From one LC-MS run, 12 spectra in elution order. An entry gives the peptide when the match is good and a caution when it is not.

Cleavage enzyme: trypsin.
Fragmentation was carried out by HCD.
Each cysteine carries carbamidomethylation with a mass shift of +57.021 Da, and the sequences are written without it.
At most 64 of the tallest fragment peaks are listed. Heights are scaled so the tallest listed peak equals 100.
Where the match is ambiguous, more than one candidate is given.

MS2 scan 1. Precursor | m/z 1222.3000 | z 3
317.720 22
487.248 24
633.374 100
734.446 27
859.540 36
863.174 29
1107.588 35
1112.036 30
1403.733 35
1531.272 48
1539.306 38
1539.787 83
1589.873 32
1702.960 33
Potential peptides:
* SALNTVGNTSDTTGYITHQLQ(deam)LELMDLIPTFIR at M+1 (prob. 0.50)
* SALNTVGNTSDTTGYITHQLQLELMDLIPTFIR at M+2 (prob. 0.10)
What each peak is, taking the likeliest candidate: 487.25 = b5 | 633.37 = y5 | 859.54 = y7 | 1403.73 = y24(2+) | 1531.27 = y27-NH3(2+) | 1539.79 = y27(2+) | 1589.87 = y13 | 1702.96 = y14

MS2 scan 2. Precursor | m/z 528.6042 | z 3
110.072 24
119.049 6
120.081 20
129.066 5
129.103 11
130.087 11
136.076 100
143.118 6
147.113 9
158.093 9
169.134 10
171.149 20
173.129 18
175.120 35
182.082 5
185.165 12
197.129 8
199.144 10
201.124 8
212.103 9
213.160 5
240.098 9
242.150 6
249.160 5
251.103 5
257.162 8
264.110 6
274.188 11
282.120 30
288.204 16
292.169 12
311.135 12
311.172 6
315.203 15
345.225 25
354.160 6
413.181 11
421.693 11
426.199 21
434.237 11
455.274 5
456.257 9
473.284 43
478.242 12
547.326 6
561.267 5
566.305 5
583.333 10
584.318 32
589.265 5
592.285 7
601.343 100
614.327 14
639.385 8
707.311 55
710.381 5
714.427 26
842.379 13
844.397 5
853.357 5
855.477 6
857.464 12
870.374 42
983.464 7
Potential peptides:
* SGHPVNDYIQQAVR (prob. 0.99)
Chemical formula: C68H106N22O22; Peptide ends: one end was not made by the enzyme
What each peak is: 110.07 = immonium H | 136.08 = immonium Y | 158.09 = y1-NH3 | 169.13 = int PV-CO | 175.12 = y1 | 197.13 = int PV | 242.15 = int IQ | 257.16 = y2-NH3 | 264.11 = b3-H2O | 274.19 = y2 | 282.12 = b3 | 311.17 = int PVN | 345.23 = y3 | 354.16 = b7(2+) | 426.20 = int PVND | 455.27 = y4-H2O | 456.26 = y4-NH3 | 473.28 = y4 | 478.24 = b5 | 584.32 = y5-NH3 | 589.27 = int PVNDY | 592.29 = b6 | 601.34 = y5 | 707.31 = b7 | 714.43 = y6 | 842.38 = a8 | 853.36 = b8-NH3 | 870.37 = b8 | 983.46 = b9

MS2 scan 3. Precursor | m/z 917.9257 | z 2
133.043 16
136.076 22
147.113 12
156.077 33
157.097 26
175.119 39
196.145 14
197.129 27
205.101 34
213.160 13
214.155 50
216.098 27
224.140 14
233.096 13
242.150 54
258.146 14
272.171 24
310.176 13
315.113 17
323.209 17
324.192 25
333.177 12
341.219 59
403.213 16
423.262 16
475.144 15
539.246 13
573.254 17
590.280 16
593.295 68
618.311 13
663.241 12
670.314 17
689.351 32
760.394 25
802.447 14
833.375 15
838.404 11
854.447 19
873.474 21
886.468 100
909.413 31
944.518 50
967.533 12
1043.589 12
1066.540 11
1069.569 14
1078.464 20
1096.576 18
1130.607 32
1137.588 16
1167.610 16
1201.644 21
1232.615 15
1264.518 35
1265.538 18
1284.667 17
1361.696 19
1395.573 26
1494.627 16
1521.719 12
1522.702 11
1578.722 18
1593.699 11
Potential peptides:
* QLVVMGEMNYGENTIH (prob. 0.99)
Chemical formula: C78H123N21O26S2; Peptide ends: one end was not made by the enzyme
What each peak is: 136.08 = immonium Y | 156.08 = y1 | 214.16 = a2 | 224.14 = b2-H2O | 242.15 = b2 | 323.21 = b3-H2O | 324.19 = b3-NH3 | 341.22 = b3 | 423.26 = b4-NH3 | 670.31 = y6 | 833.38 = y7 | 909.41 = p-NH3(2+) | 1078.46 = y9 | 1264.52 = y11 | 1395.57 = y12 | 1494.63 = y13 | 1593.70 = y14

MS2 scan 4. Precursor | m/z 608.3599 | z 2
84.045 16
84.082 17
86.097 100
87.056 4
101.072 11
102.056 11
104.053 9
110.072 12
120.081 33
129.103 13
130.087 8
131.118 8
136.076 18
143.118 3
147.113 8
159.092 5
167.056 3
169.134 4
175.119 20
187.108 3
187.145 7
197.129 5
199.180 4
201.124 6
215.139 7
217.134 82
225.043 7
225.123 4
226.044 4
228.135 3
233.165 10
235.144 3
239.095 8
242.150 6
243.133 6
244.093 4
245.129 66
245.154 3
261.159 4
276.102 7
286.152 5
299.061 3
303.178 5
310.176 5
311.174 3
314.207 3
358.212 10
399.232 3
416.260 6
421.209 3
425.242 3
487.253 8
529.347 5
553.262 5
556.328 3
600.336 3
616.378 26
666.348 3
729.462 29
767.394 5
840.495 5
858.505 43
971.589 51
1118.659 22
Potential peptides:
* PFIELSLLQR (prob. 0.99)
Chemical formula: C57H94N14O15
What each peak is: 84.05 = immonium E-H2O | 86.10 = immonium L/I | 101.07 = immonium Q | 102.06 = immonium E | 120.08 = immonium F | 175.12 = y1 | 201.12 = int LS | 215.14 = int IE-CO | 217.13 = a2 | 225.12 = int IE-H2O | 233.17 = int FI-CO | 242.15 = int LQ | 243.13 = int IE | 245.13 = b2 | 261.16 = int FI | 286.15 = y2-NH3 | 303.18 = y2 | 314.21 = int LSL | 358.21 = b3 | 399.23 = y3-NH3 | 416.26 = y3 | 487.25 = b4 | 529.35 = y4 | 600.34 = b5 | 616.38 = y5 | 729.46 = y6 | 840.50 = y7-H2O | 858.51 = y7 | 971.59 = y8 | 1118.66 = y9

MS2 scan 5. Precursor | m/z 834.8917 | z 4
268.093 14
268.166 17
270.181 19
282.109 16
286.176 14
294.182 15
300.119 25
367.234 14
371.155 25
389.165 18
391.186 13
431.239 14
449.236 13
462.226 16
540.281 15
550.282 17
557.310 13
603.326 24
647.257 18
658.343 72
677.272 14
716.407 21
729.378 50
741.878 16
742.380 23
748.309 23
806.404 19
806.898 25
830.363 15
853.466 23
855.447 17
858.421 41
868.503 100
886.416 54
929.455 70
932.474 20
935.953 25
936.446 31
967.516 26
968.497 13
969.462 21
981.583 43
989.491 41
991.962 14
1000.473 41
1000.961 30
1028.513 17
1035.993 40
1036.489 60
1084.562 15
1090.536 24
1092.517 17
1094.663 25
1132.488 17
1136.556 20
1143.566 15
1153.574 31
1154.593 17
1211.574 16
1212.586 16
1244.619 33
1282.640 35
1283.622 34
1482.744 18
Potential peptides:
* SSATDSQAVDTSLAEVCESLEWNHLATHFK at M+3 (prob. 0.99)
Chemical formula: C142H217N39O52S
What each peak is: 268.17 = int LAT-H2O | 286.18 = int LAT | 294.18 = y2 | 431.24 = y3 | 603.33 = y5 | 677.27 = b7 | 716.41 = y6 | 741.88 = y12(2+) | 742.38 = y12(2+)+i | 748.31 = b8 | 806.40 = y13(2+) | 830.36 = b9-NH3 | 853.47 = y7 | 886.42 = y14(2+) | 935.95 = y15(2+) | 936.45 = y15(2+)+i | 967.52 = y8 | 991.96 = y16-NH3(2+) | 1000.47 = y16(2+) | 1035.99 = y17(2+) | 1036.49 = y17(2+)+i | 1092.52 = y18(2+) | 1132.49 = b12-H2O | 1136.56 = y9-NH3 | 1153.57 = y9 | 1282.64 = y10 | 1482.74 = y12

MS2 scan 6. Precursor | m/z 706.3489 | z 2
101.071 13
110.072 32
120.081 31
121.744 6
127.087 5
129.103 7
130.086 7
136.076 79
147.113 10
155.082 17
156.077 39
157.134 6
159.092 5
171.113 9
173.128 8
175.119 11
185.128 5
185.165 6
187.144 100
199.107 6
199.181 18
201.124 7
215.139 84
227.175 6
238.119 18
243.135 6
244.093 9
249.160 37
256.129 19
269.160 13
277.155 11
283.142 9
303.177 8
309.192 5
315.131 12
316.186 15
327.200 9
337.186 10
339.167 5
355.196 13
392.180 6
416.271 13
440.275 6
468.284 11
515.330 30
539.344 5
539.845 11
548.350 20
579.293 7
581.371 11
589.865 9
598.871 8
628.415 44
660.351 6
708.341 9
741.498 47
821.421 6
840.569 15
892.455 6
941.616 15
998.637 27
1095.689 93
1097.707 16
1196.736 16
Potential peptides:
* LYDQAIEYFLH (prob. 0.95)
Chemical formula: C68H94N14O19; Peptide ends: one end was not made by the enzyme
What each peak is: 101.07 = immonium Q | 110.07 = immonium H | 120.08 = immonium F | 136.08 = immonium Y | 156.08 = y1 | 249.16 = a2 | 269.16 = y2 | 277.16 = b2 | 315.13 = int DQA | 392.18 = b3 | 579.29 = y4 | 708.34 = y5 | 821.42 = y6 | 892.46 = y7

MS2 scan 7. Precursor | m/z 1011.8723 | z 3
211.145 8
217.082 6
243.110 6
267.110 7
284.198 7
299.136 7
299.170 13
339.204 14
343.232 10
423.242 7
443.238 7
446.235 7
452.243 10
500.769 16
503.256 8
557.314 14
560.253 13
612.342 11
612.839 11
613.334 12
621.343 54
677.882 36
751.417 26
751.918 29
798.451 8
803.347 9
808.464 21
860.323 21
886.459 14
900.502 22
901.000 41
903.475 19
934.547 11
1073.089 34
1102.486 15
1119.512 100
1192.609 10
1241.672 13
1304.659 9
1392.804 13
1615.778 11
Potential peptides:
* EHGVRPINPLQLFINALPGTCNNTDLK at M+2 (prob. 0.90)
Chemical formula: C133H215N39O40S
What each peak is: 211.15 = int PI | 217.08 = int TD | 267.11 = b2 | 299.17 = int INA | 339.20 = int PLQ | 443.24 = b8-H2O(2+) | 452.24 = b8(2+) | 500.77 = b9(2+) | 557.31 = b10(2+) | 560.25 = y10(2+) | 612.34 = b11-H2O(2+) | 612.84 = b11-H2O(2+)+i | 621.34 = b11(2+) | 677.88 = b12(2+) | 751.42 = b13(2+) | 751.92 = b13(2+)+i | 886.46 = b8-NH3 | 900.50 = b16(2+) | 901.00 = b16(2+)+i | 903.48 = b8 | 1102.49 = y10-NH3 | 1119.51 = y10 | 1241.67 = b11

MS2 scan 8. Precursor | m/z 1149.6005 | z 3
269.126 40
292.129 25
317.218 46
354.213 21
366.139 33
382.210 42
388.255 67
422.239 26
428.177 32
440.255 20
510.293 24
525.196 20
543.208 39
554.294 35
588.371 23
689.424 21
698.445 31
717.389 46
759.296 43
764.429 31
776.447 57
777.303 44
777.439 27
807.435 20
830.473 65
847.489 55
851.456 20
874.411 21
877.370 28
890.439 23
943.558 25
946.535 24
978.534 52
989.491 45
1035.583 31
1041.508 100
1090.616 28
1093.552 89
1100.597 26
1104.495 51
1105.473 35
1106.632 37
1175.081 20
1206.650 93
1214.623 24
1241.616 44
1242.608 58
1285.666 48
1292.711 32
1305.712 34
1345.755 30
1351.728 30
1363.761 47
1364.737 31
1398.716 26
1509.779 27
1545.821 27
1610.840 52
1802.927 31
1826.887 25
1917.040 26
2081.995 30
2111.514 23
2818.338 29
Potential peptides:
* SAVPALGTNPISLAAPGTGDDSFVLDMASTTVAIGK at M+2 (prob. 0.90)
Chemical formula: C150H246N38O52S
What each peak is: 317.22 = y3 | 388.26 = y4 | 428.18 = int PGTGD | 543.21 = int PGTGDD | 554.29 = int PALGTN | 588.37 = y6 | 689.42 = y7 | 776.45 = y8 | 830.47 = y9-NH3 | 847.49 = y9 | 978.53 = y10 | 1041.51 = y21(2+) | 1093.55 = y11 | 1206.65 = y12 | 1292.71 = b14 | 1305.71 = y13 | 1345.76 = b15-H2O | 1363.76 = b15 | 1826.89 = y18 | 2082.00 = y21

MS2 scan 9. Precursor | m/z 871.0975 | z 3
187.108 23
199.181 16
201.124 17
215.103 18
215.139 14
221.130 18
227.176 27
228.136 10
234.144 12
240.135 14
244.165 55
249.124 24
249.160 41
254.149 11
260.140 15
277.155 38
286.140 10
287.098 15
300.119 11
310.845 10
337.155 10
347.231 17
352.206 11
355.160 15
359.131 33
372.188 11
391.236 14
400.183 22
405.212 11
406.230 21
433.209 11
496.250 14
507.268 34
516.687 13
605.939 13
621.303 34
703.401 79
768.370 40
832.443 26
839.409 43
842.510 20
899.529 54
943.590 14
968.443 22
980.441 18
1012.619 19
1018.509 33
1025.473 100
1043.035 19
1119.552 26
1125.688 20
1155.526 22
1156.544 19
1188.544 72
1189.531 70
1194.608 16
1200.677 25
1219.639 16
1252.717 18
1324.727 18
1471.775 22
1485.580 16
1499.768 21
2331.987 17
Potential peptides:
* YLLDGTVFIGDNIYGEAFNCLSK at M+2 (prob. 0.98)
Chemical formula: C119H177N27O37S
What each peak is: 234.14 = y2 | 249.16 = a2 | 277.16 = b2 | 286.14 = int LDG | 287.10 = int GDN | 347.23 = y3 | 400.18 = int IGDN | 405.21 = int GTVF | 433.21 = int FIGD | 507.27 = y4 | 621.30 = y5 | 768.37 = y6 | 839.41 = y7 | 968.44 = y8 | 1025.47 = y9 | 1188.54 = y10 | 1194.61 = b11

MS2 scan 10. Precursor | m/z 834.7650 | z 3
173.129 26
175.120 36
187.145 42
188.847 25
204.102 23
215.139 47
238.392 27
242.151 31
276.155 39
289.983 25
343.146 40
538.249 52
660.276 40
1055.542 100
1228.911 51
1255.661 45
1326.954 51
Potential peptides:
* TLNAYLPMNVESIYIQIFDEK at M+1 (prob. 0.85)
Chemical formula: C115H177N25O35S
What each peak is: 187.15 = a2 | 215.14 = b2 | 242.15 = int IQ | 276.16 = y2 | 343.15 = int PMN | 538.25 = y4 | 1055.54 = y8 | 1255.66 = y10

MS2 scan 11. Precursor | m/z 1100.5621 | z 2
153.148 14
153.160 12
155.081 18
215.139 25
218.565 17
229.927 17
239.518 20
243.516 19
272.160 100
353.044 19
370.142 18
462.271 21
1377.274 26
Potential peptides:
* TLEIDGDVEIQTVTINDAPGV at M+1 (prob. 0.60)
What each peak is: 215.14 = b2 | 272.16 = y3

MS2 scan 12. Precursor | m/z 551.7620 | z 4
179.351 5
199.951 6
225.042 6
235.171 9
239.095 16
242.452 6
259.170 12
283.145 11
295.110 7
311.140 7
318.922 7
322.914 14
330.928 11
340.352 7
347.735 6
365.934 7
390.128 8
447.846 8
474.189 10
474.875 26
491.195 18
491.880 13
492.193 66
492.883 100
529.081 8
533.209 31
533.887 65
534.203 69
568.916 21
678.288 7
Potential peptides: unknown